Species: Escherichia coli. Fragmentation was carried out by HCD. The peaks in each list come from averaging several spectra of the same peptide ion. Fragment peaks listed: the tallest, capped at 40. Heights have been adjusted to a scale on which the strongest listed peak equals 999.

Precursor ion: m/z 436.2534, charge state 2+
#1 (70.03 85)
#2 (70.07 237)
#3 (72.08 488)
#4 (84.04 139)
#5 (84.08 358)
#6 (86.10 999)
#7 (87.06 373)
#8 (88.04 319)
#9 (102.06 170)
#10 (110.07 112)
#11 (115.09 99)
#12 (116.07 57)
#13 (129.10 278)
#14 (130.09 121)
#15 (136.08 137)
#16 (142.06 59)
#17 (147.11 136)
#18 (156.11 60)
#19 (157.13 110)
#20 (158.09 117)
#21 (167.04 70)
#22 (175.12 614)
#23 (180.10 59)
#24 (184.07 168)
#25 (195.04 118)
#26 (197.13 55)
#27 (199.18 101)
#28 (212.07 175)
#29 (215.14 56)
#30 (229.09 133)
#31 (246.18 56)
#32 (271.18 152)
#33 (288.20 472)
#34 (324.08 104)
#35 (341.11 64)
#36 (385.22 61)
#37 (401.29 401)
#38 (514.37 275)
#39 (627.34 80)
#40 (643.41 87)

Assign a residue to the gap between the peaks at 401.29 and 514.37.
Between the peaks lies a gap of 113.08, matching leucine or isoleucine (L/I), for which the residue mass is 113.08.

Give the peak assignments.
{"175.12": "y1 +R", "288.20": "y2 +I", "401.29": "y3 +I", "514.37": "y4 +L", "643.41": "y5 +E", "229.09": "b2 +NN", "158.09": "y1-NH3", "271.18": "y2-NH3", "212.07": "b2-NH3", "341.11": "b3-NH3", "87.06": "a1", "84.04": "immonium E-H2O", "86.10": "immonium L/I", "102.06": "immonium E"}

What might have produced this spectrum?
#1 NNELIIR	0.99

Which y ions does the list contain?
y1, y2, y3, y4 and y5.